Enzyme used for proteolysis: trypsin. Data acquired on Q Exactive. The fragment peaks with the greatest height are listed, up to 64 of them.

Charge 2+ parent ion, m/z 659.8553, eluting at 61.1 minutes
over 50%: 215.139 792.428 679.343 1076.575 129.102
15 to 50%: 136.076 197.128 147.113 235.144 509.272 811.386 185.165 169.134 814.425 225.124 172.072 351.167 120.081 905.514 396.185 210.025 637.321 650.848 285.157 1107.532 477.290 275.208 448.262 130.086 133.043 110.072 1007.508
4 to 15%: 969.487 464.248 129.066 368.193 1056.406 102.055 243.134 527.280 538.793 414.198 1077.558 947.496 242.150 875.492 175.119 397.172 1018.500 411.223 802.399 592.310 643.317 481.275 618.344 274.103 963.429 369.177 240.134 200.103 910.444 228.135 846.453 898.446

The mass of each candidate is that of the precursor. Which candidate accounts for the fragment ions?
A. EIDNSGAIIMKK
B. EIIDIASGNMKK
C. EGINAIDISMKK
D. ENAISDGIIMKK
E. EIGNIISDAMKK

EIGNIISDAMKK (E). Ion matches (b and y): 6 for A, 6 for B, 4 for C, 2 for D and 12 for E.

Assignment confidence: 99%
Ions assigned:
ion	m/z
a2	215.139
y7	792.428
y6	679.343
y10	1076.575
y1-H2O	129.102
y1	147.113
b5-H2O	509.272
b2-H2O	225.124
internal GN	172.072
y8	905.514
b4-H2O	396.185
precursor-H2O^2+	650.848
internal IGN	285.157
y4	477.290
y2	275.208
y1-NH3	130.086
a1	102.055
b2	243.134
b5	527.280
y10^2+	538.793
b4	414.198
b4-NH3	397.172
y5	592.310
internal SDA	274.103
internal NI	228.135